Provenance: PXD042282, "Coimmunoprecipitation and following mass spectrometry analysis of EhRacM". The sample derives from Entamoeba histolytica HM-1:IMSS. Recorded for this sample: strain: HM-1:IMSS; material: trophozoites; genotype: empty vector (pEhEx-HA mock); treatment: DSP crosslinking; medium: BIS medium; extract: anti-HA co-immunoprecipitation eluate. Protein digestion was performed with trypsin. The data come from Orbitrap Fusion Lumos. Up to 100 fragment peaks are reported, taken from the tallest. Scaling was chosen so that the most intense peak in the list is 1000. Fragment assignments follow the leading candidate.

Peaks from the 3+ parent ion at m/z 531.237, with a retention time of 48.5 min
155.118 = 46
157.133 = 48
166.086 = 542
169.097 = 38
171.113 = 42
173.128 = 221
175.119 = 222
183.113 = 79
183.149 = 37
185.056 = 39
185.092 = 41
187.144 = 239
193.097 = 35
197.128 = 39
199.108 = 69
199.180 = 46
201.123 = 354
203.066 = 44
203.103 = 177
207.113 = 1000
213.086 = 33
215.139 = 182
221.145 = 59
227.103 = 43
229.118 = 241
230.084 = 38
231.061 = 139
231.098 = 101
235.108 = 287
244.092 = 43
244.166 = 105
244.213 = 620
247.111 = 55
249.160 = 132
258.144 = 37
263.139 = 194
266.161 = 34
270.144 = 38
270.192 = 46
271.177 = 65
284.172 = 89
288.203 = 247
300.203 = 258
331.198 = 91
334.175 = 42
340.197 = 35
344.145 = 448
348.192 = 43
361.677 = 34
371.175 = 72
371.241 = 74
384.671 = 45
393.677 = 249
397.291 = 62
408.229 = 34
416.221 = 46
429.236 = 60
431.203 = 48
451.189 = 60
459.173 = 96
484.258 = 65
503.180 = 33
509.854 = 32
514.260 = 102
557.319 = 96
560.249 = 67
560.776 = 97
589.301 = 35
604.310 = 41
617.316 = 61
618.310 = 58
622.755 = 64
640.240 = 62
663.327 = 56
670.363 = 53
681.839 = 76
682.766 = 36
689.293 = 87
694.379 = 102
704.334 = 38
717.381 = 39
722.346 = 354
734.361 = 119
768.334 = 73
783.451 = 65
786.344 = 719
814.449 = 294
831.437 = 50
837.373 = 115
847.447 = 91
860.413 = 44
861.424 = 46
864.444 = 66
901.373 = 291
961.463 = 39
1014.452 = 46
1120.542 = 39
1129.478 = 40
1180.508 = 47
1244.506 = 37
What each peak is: y2 (284.172), y3 (431.203), y4 (560.249), y5 (689.293), y6 (786.344), y6^2 (393.677), y7 (901.373), y7^2 (451.189), y8 (1014.452), y9 (1129.478), y10 (1244.506), y10^2 (622.755), b2 (235.108), b3 (348.192), y2-H2O (266.161), y6-CH4SO (722.346), y6-H2O (768.334), y6-CH4SO^2 (361.677), y6-H2O^2 (384.671), y7-CH4SO (837.373), y10-CH4SO (1180.508), a2 (207.113), int IDD (344.145), int DDID (459.173), int PEEM[+15.9949] (503.180), int PEEM[+15.9949]H (640.240)
Potential peptides:
1. AYIDDIDPEEM[+15.9949]HK | 99%
Chemical formula: C68H102N16O26S
Backbone bonds with an ion: 10 of 12
Protein's organism: Entamoeba histolytica